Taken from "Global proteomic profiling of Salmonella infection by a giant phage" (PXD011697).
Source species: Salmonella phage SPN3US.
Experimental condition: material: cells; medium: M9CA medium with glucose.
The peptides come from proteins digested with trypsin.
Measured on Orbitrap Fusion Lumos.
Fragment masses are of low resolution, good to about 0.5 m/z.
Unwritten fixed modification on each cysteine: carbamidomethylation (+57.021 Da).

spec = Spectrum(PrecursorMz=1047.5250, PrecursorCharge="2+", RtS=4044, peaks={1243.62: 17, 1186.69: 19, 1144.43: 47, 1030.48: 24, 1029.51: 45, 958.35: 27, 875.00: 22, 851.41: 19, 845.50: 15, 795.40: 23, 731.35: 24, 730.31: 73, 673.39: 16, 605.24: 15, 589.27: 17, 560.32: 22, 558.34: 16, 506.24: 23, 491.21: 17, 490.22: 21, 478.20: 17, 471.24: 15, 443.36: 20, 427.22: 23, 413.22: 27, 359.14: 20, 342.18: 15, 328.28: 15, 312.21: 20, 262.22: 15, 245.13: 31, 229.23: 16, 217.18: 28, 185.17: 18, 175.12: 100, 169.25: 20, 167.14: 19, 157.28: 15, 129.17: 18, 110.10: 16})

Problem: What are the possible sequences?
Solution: {"LMTPVDGHVWLDGEQIQR": "99%"}

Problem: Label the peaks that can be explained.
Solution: imm. H 110.10, y1 175.12, a2 217.18, b2 245.13, b3-H2O 328.28, b4 443.36, y5 673.39, y6 730.31, y6 isotope 731.35, y7 845.50, b8 851.41, y15²⁺ 875.00, y8 958.35, y9 1144.43, y10 1243.62

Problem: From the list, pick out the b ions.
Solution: b2, b4 and b8.

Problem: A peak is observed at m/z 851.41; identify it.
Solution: Ion b8 is the peak at m/z 851.41: the first 8 residues (LMTPVDGH), charge 1+.